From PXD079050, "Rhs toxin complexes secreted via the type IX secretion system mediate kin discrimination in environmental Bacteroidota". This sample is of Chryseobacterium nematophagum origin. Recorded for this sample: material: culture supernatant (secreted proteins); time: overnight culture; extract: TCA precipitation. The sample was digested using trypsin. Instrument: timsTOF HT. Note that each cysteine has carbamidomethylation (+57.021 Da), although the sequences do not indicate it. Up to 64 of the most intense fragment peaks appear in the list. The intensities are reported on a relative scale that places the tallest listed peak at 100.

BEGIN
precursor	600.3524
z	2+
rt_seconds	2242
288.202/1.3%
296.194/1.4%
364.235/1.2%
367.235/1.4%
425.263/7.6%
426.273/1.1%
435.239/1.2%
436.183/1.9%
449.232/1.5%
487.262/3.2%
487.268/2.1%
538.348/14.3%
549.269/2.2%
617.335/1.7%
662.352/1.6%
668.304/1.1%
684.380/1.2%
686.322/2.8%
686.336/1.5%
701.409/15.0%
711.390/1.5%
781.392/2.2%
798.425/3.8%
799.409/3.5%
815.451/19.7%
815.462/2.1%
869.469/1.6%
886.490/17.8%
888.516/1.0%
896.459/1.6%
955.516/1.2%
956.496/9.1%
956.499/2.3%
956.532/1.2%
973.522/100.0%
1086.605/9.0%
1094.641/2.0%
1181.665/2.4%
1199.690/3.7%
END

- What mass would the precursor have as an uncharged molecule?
  Applying (m/z − 1.00728) × 2 yields 1198.690 Da.

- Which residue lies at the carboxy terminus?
  Arginine, written R.

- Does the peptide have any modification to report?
  No, none to report.

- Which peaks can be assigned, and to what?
  288.20 y2, 296.19 b3-H2O, 364.24 internal LHL, 367.24 b4-H2O, 425.26 y3, 435.24 y7-NH3++, 436.18 internal SANY, 487.26 y8++, 538.35 y4, 662.35 b6, 684.38 y5-NH3, 701.41 y5, 798.43 y6-NH3, 815.45 y6, 869.47 y7-NH3, 886.49 y7, 955.52 y8-H2O, 956.50 y8-NH3, 973.52 y8, 1086.61 y9, 1199.69 p

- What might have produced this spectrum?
  LISANYLHLR
Confidence: 99%